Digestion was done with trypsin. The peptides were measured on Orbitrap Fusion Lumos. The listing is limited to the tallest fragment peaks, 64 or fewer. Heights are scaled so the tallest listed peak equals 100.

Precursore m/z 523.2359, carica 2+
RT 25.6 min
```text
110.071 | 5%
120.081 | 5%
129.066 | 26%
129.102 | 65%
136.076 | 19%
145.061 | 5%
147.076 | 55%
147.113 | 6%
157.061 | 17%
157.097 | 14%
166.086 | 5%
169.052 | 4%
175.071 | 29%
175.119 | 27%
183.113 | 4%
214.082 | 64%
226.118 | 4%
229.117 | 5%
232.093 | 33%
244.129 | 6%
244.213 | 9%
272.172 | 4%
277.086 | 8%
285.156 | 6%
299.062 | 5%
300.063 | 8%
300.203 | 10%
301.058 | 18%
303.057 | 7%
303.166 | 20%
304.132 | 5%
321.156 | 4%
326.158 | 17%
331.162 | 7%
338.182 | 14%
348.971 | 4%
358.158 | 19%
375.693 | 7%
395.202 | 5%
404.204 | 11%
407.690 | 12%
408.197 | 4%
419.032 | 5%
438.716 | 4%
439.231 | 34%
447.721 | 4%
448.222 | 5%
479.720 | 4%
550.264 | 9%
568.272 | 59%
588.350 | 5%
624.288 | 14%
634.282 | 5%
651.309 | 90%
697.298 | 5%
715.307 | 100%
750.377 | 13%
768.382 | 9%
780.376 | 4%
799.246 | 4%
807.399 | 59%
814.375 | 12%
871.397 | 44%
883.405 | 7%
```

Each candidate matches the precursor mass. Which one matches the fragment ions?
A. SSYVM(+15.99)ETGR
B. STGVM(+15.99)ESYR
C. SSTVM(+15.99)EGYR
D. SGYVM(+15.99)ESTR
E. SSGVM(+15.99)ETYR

Best fit: E
Per candidate, the matched b and y ions number 4 for A, 3 for B, 6 for C, 3 for D and 13 for E.

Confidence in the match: almost certain
Assigned peaks:
  129.102 GV-28 internal
  136.076 imm. Y
  145.061 SG internal
  147.076 a2
  157.061 b2-18
  157.097 GV internal
  175.071 b2
  175.119 y1
  214.082 b3-18
  226.118 SGV-18 internal
  232.093 b3
  244.129 SGV internal
  277.086 M(+15.99)E internal
  303.166 a4
  304.132 GVM(+15.99) internal
  321.156 y2-17
  326.158 y5-64(2+)
  331.162 b4
  338.182 y2
  358.158 y5(2+)
  375.693 y6-64(2+)
  407.690 y6(2+)
  439.231 y3
  447.721 y8-64(2+)
  479.720 y8(2+)
  550.264 y4-18
  568.272 y4
  651.309 y5-64
  697.298 y5-18
  715.307 y5
  750.377 y6-64
  807.399 y7-64
  814.375 y6
  871.397 y7